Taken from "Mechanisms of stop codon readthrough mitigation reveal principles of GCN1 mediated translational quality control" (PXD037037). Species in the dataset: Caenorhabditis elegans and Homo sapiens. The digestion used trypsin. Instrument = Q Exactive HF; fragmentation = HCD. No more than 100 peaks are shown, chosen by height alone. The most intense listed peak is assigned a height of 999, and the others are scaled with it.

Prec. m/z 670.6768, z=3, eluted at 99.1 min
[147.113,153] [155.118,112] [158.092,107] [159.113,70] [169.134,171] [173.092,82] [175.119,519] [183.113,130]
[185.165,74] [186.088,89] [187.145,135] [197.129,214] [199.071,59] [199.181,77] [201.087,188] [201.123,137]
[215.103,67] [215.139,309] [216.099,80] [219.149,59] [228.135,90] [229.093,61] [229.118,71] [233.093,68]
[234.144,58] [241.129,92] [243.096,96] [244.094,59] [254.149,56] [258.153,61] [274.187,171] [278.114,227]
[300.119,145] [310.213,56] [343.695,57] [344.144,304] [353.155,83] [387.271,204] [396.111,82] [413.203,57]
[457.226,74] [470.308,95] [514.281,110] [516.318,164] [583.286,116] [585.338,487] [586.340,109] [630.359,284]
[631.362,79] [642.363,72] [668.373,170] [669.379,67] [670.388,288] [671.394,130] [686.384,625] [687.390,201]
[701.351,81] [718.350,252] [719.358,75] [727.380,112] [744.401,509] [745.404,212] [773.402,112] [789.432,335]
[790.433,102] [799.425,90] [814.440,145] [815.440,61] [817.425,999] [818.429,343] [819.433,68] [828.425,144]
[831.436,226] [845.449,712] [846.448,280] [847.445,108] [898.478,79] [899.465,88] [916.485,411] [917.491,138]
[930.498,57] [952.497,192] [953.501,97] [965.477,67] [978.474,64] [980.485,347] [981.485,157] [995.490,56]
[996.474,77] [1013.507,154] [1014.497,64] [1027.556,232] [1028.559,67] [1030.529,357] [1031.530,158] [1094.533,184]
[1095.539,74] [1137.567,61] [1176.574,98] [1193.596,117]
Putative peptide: TRIVDTMYNATNNELVR
How sure: 99%
Modifications: none
Theoretical neutral mass: 2009.0000 Da
Error: +4.2 ppm
Explained intensity: 66%
Bond coverage: 14 of 16
Taxon: Caenorhabditis elegans
Measured neutral mass: 2009.009 Da
Order not fixed by the main ion series: T1-R2, I3-V4
Explained peaks: 158.092 y1-NH3+, 173.092 int AT, 175.119 y1+, 186.088 int NA, 215.103 int VD, 216.099 int TN, 229.093 int NN, 241.129 b2-NH3+, 244.094 int NE, 258.153 b2+, 274.187 y2+, 278.114 int YN, 343.695 b6++, 387.271 y3+, 470.308 b4+, 516.318 y4+, 583.286 b10++, 585.338 b5+, 586.340 b5+ isotope, 630.359 y5+, 631.362 y5+ isotope, 668.373 b6-H2O+, 669.379 b6-H2O+ isotope, 686.384 b6+, 687.390 b6+ isotope, 727.380 y6-NH3+, 744.401 y6+, 745.404 y6+ isotope, 789.432 a7+, 790.433 a7+ isotope, 817.425 b7+, 818.429 b7+ isotope, 819.433 b7+ 2nd isotope, 828.425 y7-NH3+, 845.449 y7+, 846.448 y7+ isotope, 847.445 y7+ 2nd isotope, 898.478 y8-H2O+, 899.465 y8-NH3+, 916.485 y8+, 917.491 y8+ isotope, 952.497 a8+, 980.485 b8+, 981.485 b8+ isotope, 1013.507 y9-NH3+, 1030.529 y9+, 1031.530 y9+ isotope, 1094.533 b9+, 1095.539 b9+ isotope, 1176.574 y10-NH3+, 1193.596 y10+
Another precursor seems to contribute: AELPVIGGSEGVGR (2+, m/z 670.86): 201.087 b2+, 718.350 y8+, 831.436 y9+, 930.498 y10+, 953.501 b10+, 1027.556 y11+